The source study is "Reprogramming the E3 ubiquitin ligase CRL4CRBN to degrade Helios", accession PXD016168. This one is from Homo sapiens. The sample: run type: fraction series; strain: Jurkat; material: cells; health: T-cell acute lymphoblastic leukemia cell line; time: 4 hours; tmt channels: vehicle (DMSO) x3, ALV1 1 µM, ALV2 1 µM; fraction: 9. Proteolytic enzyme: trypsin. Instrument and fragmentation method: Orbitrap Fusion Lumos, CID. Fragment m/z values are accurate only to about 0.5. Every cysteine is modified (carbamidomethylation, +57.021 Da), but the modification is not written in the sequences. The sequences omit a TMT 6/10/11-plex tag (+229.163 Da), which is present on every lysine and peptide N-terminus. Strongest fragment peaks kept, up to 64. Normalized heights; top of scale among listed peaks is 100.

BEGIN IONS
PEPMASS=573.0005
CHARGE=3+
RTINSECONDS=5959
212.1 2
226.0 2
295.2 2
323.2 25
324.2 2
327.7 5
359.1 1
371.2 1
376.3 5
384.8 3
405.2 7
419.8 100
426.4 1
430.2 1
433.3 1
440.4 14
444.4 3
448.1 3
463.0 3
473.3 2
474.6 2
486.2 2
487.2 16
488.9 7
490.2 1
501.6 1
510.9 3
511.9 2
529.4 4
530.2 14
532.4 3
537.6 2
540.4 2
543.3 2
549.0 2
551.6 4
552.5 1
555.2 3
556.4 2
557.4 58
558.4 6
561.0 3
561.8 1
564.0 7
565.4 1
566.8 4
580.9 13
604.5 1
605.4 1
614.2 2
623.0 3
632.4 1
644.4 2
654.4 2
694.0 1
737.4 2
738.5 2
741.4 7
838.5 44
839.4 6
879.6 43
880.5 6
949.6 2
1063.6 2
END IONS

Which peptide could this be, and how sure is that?
TLIPPQPPDVASPR
Chance of being right: 0.99

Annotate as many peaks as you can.
y6^2: 323.2
y8^2: 419.8
b6^2: 440.4
b2: 444.4
b7^2: 488.9
y10^2: 532.4
b3: 557.4
b3+i: 558.4
y11^2: 580.9
b4: 654.4
y7: 741.4
y8: 838.5
y8+i: 839.4
b6: 879.6
b6+i: 880.5
y10: 1063.6

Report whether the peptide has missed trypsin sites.
Zero missed sites.

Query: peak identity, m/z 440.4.
You are looking at b6^2 at m/z 440.4, which corresponds to the first 6 residues (TLIPPQ), charge 2+.